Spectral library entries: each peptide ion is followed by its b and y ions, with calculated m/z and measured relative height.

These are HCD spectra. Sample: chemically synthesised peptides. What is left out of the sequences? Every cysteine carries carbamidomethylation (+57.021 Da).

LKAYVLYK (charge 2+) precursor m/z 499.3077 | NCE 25
147.113:10% [y1] / 242.186:26% [b2] / 310.176:14% [y2] / 313.223:5% [b3] / 423.260:7% [y3] /
442.766:34% [y7²⁺] / 476.287:2% [b4] / 522.329:5% [y4] / 575.355:3% [b5] / 685.392:15% [y5] /
688.439:6% [b6] / 756.429:100% [y6] / 851.503:5% [b7] / 884.524:7% [y7]

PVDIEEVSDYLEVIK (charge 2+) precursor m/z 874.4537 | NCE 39
147.113:11% [y1] / 197.128:20% [b2] / 260.197:11% [y2] / 312.155:100% [b3] / 359.265:8% [y3] /
425.239:9% [b4] / 488.308:10% [y4] / 554.282:8% [b5] / 601.392:7% [y5] / 683.325:9% [b6] /
764.455:8% [y6] / 782.393:3% [b7] / 879.482:3% [y7] / 966.514:8% [y8] / 984.452:6% [b9] /
1065.583:4% [y9] / 1147.515:2% [b10] / 1194.625:4% [y10] / 1323.668:4% [y11] / 1551.779:2% [y13]

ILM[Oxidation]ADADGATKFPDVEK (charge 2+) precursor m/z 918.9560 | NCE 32
147.113:19% [y1] / 227.175:33% [b2] / 276.155:23% [y2] / 374.211:30% [b3] / 375.224:26% [y3] /
445.248:7% [b4] / 490.251:9% [y4] / 546.290:4% [y10²⁺] / 560.275:12% [b5] / 587.304:100% [y5] /
603.804:2% [y11²⁺] / 631.312:4% [b6] / 639.322:5% [y12²⁺] / 696.836:5% [y13²⁺] / 732.354:9% [y14²⁺] /
734.372:46% [y6] / 746.339:5% [b7] / 803.360:3% [b8] / 805.872:30% [y15²⁺] / 874.398:4% [b9] /
963.515:25% [y8] / 975.445:3% [b10] / 1034.552:8% [y9] / 1091.573:49% [y10] / 1206.600:29% [y11] /
1250.609:9% [b12] / 1277.637:27% [y12] / 1392.664:23% [y13] / 1462.688:5% [b14] / 1463.701:28% [y14] /
1610.737:7% [y15]

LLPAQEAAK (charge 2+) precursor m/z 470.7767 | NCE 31
147.113:3% [y1] / 218.150:1% [y2] / 227.175:10% [b2] / 289.187:3% [y3] / 357.693:100% [y7²⁺] /
418.230:4% [y4] / 546.288:10% [y5] / 617.325:18% [y6] / 714.378:60% [y7]